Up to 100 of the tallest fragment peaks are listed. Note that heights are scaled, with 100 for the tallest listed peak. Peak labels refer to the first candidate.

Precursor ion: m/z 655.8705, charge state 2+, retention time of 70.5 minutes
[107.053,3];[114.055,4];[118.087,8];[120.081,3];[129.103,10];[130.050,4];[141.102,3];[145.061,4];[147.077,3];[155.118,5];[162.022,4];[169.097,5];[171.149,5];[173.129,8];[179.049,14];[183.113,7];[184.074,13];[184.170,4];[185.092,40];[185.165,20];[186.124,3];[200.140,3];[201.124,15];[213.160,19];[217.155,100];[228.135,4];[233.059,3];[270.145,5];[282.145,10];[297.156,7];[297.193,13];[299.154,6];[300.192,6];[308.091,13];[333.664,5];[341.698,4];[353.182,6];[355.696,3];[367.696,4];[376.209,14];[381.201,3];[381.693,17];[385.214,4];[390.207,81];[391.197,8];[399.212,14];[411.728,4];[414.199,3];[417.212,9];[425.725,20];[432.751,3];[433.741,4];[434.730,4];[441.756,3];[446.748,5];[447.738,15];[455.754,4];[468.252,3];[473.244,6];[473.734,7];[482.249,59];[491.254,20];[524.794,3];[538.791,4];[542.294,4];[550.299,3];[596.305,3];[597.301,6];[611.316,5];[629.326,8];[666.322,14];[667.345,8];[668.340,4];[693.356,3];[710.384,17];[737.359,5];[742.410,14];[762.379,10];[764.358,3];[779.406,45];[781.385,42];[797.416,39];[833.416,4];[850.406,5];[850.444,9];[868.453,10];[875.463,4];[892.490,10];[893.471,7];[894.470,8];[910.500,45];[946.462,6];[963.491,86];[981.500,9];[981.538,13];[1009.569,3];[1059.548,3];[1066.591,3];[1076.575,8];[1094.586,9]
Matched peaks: y1 at 118.087 | y2 at 217.155 | b1 at 114.055 | b2 at 185.092 | b3 at 282.145 | b4 at 353.182 | b7 at 667.345 | b8 at 781.385 | b8(2+) at 391.197 | b9 at 894.470 | b9(2+) at 447.738 | b10 at 981.500 | b10(2+) at 491.254 | b11 at 1094.586 | b8-NH3 at 764.358 | b10-H2O at 963.491 | b10-H2O(2+) at 482.249 | b11-H2O at 1076.575 | b11-H2O(2+) at 538.791 | a11 at 1066.591 | int PAK at 297.193 | int SLV at 300.192 | int GENL at 414.199 | int PAKGEN at 597.301
Candidates, best first:
* (+42.01)-AAPAKGENLSLVV (confidence 0.99)
Calculated monoisotopic mass: 1309.7242 Da
Share of listed intensity explained: 40%
Backbone bonds with an ion: 10 of 12
Observed mass: 1309.726 Da

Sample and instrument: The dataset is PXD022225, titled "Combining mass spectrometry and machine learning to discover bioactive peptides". Material from Mus musculus was analysed. The workflow contained no protease digestion step. The technique used to fragment the peptides was HCD.